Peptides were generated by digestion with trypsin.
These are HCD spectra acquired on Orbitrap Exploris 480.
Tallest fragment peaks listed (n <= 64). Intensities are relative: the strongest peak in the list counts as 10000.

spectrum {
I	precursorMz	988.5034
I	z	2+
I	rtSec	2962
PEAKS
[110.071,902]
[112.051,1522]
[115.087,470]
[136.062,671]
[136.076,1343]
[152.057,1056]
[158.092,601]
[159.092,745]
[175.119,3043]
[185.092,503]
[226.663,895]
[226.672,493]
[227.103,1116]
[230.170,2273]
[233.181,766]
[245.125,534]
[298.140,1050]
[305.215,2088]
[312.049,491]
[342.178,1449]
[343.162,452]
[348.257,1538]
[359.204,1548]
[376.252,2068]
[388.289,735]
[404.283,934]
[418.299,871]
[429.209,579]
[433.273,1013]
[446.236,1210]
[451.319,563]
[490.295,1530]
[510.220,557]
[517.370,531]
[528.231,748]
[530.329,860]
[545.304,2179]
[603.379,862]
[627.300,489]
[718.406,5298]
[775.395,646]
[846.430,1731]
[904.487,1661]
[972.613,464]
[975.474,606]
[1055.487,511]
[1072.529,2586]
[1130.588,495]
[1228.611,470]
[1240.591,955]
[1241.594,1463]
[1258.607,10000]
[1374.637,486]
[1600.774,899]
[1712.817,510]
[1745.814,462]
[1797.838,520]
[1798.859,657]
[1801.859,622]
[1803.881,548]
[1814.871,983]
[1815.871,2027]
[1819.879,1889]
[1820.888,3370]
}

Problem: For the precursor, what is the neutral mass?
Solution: 1974.992 Da [(m/z − 1.00728) × 2].

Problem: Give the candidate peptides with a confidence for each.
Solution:
- (+304.21)-AGGLDWPEATEVSPSR (high, 99%)

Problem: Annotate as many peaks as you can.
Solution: y1 (175.119) | y3 (359.204) | y4 (446.236) | y5 (545.304) | y7 (775.395) | y8 (846.430) | y9 (975.474) | y10 (1072.529) | y11 (1258.607) | y15 (1600.774) | b1 (376.252) | b2 (433.273) | b3 (490.295) | b4 (603.379) | b5 (718.406) | b6 (904.487) | b8 (1130.588) | y1-NH3 (158.092) | y2-NH3 (245.125) | y3-NH3 (342.178) | y4-NH3 (429.209) | y11-H2O (1240.591) | a1 (348.257) | internal SP (185.092) | internal PE (227.103) | internal PEA (298.140) | internal GGLD (343.162) | internal PEATE (528.231) | internal PEATEV (627.300) | imm. W (159.092) | tag ion (305.215)

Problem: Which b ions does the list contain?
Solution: b1, b2, b3, b4, b5, b6 and b8.